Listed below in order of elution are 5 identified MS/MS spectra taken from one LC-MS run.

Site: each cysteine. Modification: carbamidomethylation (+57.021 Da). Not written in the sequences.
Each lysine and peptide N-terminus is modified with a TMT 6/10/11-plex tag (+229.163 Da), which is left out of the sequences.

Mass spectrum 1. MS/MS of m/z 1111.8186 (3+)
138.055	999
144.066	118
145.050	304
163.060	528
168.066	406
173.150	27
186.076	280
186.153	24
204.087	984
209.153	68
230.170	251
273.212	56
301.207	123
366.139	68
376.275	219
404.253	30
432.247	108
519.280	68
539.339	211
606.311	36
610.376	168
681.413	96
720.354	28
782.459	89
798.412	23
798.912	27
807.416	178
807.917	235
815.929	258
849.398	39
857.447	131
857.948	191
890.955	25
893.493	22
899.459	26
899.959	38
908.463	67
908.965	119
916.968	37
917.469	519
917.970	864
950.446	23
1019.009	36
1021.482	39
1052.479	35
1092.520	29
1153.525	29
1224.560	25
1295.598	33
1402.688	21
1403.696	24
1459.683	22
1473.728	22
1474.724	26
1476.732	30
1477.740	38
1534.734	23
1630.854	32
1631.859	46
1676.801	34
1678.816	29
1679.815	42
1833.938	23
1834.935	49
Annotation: 138.055 HexNAc fragment oxonium; 204.087 HexNAc oxonium; 917.970 Y1^2+ isotope; 917.469 Y1^2+; 168.066 HexNAc-2H2O oxonium; 186.076 HexNAc-H2O oxonium; 815.929 Y0^2+; 230.170 intact tag; 376.275 y1; 539.339 y2; 610.376 y3; 301.207 b1; 144.066 HexNAc fragment oxonium; 432.247 b2; 681.413 y4; 782.459 y5; 366.139 HexHexNAc oxonium; 519.280 b3; 273.212 a1; 1834.935 Y1 isotope; 1631.859 Y0 isotope; 1021.482 b8; 849.398 b6; 1019.009 Y2^2+; 606.311 b4; 1630.854 Y0; 404.253 a2; 1092.520 b9; 720.354 b5; 950.446 b7; 1833.938 Y1; 893.493 y6-18
Possible peptides: {"AMSSN(HexNAc2Hex8)ETAAYK": 0.90}

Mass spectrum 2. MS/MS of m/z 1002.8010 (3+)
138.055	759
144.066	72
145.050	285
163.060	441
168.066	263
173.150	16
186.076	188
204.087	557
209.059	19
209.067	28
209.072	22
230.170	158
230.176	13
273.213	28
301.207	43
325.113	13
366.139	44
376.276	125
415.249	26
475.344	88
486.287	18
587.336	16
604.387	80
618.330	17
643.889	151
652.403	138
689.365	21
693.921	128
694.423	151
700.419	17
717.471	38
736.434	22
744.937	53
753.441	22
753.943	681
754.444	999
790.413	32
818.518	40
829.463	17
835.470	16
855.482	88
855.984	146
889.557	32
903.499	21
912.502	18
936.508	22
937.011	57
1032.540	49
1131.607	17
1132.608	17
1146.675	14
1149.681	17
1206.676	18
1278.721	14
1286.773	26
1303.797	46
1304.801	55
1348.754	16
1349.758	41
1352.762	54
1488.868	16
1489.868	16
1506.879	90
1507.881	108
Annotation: 754.444 Y1^2+ isotope; 138.055 HexNAc fragment oxonium; 753.943 Y1^2+; 204.087 HexNAc oxonium; 168.066 HexNAc-2H2O oxonium; 186.076 HexNAc-H2O oxonium; 230.170 intact tag; 855.984 Y2^2+ isotope; 652.403 Y0^2+; 376.276 y1; 1507.881 Y1 isotope; 1506.879 Y1; 475.344 y2; 855.482 Y2^2+; 604.387 y3; 144.066 HexNAc fragment oxonium; 1304.801 Y0 isotope; 1303.797 Y0; 366.139 HexHexNAc oxonium; 301.207 b1; 818.518 y5; 717.471 y4; 889.557 y6; 273.213 a1; 415.249 b2; 936.508 Y3^2+; 486.287 b3; 700.419 b5; 829.463 b6; 587.336 b4
Possible peptides: {"AN(HexNAc2Hex8)ATIEVK": 0.90}

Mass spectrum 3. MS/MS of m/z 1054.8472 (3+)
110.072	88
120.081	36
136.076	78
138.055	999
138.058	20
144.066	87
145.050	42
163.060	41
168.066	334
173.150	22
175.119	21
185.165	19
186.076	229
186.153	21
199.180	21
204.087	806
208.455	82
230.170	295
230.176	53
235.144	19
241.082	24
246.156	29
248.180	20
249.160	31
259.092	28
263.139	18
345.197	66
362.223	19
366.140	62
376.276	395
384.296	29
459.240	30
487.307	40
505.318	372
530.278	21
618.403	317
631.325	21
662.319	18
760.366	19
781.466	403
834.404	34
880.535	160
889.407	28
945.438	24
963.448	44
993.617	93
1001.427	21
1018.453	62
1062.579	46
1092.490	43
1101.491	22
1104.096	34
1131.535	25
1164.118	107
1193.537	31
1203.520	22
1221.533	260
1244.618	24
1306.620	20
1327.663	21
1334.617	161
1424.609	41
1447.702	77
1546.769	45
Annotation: 138.055 HexNAc fragment oxonium; 204.087 HexNAc oxonium; 781.466 y4; 376.276 y1; 505.318 y2; 168.066 HexNAc-2H2O oxonium; 618.403 y3; 230.170 intact tag; 186.076 HexNAc-H2O oxonium; 880.535 y5; 1164.118 Y1^2+; 993.617 y6; 144.066 HexNAc fragment oxonium; 136.076 Y immonium; 345.197 b1; 366.140 HexHexNAc oxonium; 1018.453 b7; 1062.579 Y0^2+; 487.307 y2-18; 459.240 b2; 889.407 b6; 259.092 internal EE; 1131.535 b8; 241.082 internal EE-18; 1244.618 b9; 631.325 b4; 530.278 b3; 1001.427 b7-17; 760.366 b5; 235.144 internal VY-28; 263.139 internal VY
Possible peptides: {"DNATEEEILVYLEK, glycosylated (about 1038 Da of glycan, composition uncertain)": 0.90}

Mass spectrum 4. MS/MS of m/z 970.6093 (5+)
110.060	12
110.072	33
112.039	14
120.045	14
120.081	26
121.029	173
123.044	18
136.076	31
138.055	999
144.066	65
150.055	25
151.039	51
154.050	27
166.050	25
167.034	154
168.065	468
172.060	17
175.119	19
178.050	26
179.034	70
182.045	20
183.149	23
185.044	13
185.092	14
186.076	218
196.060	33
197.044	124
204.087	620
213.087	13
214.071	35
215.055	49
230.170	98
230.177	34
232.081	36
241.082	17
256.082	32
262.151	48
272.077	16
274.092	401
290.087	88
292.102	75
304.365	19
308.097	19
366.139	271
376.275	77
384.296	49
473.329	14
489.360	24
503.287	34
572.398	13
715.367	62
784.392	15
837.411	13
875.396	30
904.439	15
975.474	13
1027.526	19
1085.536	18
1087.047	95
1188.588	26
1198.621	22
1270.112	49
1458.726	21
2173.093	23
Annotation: 138.055 HexNAc fragment oxonium; 204.087 HexNAc oxonium; 168.065 HexNAc-2H2O oxonium; 274.092 NeuAc-H2O oxonium; 366.139 HexHexNAc oxonium; 186.076 HexNAc-H2O oxonium; 230.170 intact tag; 1087.047 Y1^2+; 290.087 NeuGc-H2O oxonium; 292.102 NeuAc oxonium; 144.066 HexNAc fragment oxonium; 715.367 b4; 262.151 y2; 503.287 b2; 875.396 b5; 1188.588 Y2^2+; 2173.093 Y1; 1198.621 b8; 308.097 NeuGc oxonium; 175.119 y1; 1085.536 b7; 185.092 internal PD-28; 213.087 internal PD
Possible peptides: {"LCPDCPLLAPLN(HexNAc5Hex6NeuAc2NeuGc1)DSR with an M+2 precursor": 0.90}

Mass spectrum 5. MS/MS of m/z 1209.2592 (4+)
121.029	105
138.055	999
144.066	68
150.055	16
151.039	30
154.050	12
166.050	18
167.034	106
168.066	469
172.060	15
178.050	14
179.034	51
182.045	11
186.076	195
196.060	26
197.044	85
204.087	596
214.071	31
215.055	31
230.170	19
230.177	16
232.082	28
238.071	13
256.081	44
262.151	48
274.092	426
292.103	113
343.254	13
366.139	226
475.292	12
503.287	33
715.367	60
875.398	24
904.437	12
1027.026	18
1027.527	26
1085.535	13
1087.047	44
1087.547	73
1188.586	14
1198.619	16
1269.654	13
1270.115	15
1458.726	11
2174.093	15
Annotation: 138.055 HexNAc fragment oxonium; 204.087 HexNAc oxonium; 168.066 HexNAc-2H2O oxonium; 366.139 HexHexNAc oxonium; 186.076 HexNAc-H2O oxonium; 1087.547 Y1^2+ isotope; 144.066 HexNAc fragment oxonium; 715.367 b4; 262.151 y2; 1087.047 Y1^2+; 503.287 b2; 875.398 b5; 230.170 intact tag; 1198.619 b8; 1188.586 Y2^2+; 343.254 b1; 1269.654 b9; 1085.535 b7; 475.292 a2
Possible peptides: {"LCPDCPLLAPLNDSR, glycosylated (about 2864 Da of glycan, composition uncertain)": 0.90}

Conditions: The sample analysed here came from Homo sapiens. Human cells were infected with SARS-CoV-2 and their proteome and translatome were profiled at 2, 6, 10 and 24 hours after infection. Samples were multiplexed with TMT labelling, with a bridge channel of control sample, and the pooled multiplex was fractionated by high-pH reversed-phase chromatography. Conditions of this sample: run type: fraction series; material: cells; fraction: 3. Digest: trypsin. Which instrument and fragmentation? Q Exactive HF and HCD.